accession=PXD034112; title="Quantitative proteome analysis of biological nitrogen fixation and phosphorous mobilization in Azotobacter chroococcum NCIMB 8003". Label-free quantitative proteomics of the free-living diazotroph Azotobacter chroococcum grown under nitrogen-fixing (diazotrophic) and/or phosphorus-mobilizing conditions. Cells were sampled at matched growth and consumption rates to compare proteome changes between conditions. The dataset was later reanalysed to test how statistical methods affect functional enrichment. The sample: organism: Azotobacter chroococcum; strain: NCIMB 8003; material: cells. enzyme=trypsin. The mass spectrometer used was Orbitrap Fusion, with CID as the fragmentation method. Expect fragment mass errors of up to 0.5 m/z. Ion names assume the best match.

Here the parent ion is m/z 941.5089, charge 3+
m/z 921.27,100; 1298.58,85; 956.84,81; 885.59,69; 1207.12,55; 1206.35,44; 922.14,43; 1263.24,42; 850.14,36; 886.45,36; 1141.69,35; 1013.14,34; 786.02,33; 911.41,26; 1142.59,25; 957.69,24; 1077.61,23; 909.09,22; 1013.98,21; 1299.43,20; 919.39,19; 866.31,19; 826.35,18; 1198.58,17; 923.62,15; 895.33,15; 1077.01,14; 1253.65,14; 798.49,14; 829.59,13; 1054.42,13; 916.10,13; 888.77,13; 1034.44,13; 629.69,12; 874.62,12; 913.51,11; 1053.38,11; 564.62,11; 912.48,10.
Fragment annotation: 829.59 y7; 564.62 y10^2; 786.02 y14^2; 850.14 y15^2; 885.59 y16^2; 921.27 y17^2; 956.84 y18^2; 1013.14 y19^2; 1077.01 y20^2; 1141.69 y21^2; 1206.35 y22^2; 1298.58 y24^2; 798.49 b7; 911.41 b8; 1053.38 b10; 912.48 b8 M+1
Putative IDs:
1. VQALEEQLAAAQDQSLRAAAELQNVR, probability 0.99
Molecular formula: C118H200N38O42
Theoretical neutral mass: 2821.4682 Da
Mass error: +13.0 ppm
Bond coverage: 12 of 25
Stretches of unproven order: V1-Q2, A3-L4, D13-L16, R17-A19, A20-R26